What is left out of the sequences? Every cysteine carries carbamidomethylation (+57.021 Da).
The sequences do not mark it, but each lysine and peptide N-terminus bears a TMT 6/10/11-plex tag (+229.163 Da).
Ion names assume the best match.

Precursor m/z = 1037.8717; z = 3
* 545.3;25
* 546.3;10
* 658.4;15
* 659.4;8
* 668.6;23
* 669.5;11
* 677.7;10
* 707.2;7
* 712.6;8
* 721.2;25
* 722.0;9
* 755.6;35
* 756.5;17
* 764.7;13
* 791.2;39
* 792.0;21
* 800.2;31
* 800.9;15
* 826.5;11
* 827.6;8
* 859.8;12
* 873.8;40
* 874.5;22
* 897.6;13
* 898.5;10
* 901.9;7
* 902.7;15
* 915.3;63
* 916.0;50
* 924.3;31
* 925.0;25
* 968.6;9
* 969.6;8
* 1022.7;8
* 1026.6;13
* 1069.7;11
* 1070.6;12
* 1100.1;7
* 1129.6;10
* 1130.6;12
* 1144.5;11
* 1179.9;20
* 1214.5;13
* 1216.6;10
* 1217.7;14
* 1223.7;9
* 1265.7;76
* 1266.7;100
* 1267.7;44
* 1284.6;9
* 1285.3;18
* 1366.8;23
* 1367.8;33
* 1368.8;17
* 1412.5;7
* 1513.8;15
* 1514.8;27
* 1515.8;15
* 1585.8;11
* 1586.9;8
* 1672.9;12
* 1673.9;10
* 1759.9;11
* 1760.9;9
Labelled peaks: y6 at 668.6 | y8 at 826.5 | y9 at 897.6 | y10 at 968.6 | y11 at 1069.7 | y13 at 1265.7 | y14 at 1366.8 | y15 at 1513.8 | y26++ at 1284.6 | b3 at 545.3 | b4 at 658.4 | b9 at 1129.6 | b10 at 1216.6 | b11++ at 677.7 | b12++ at 721.2 | b13++ at 764.7 | b14++ at 800.2 | b15++ at 873.8 | b16++ at 924.3 | b14-H2O++ at 791.2 | b16-H2O++ at 915.3 | y7 or b5 at 755.6 | b3 iso1 at 546.3 | b4 iso1 at 659.4 | y6 iso1 at 669.5
Candidate: EADLPMTAASHSSAFTPVTAAASPVSLPR (prob. 0.99)
Mods: only the fixed ones
Chemical formula: C133[13C]4H220N35[15N]O44S
Calculated mass: 3110.5909 Da
Precursor error: +0.7 ppm
Bonds covered: 15 of 28
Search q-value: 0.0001
Organism: Homo sapiens

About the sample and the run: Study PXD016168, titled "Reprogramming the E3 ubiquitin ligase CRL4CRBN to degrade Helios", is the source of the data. Origin (species): Homo sapiens. Sample details: run type: fraction series; strain: Jurkat; material: cells; health: T-cell acute lymphoblastic leukemia cell line; time: 4 hours; tmt channels: vehicle (DMSO) x3, ALV1 1 µM, ALV2 1 µM; fraction: 3. Protease for the digest: trypsin. The spectra come from Orbitrap Fusion Lumos, and fragmentation was by CID. Fragment tolerance: 0.5 m/z.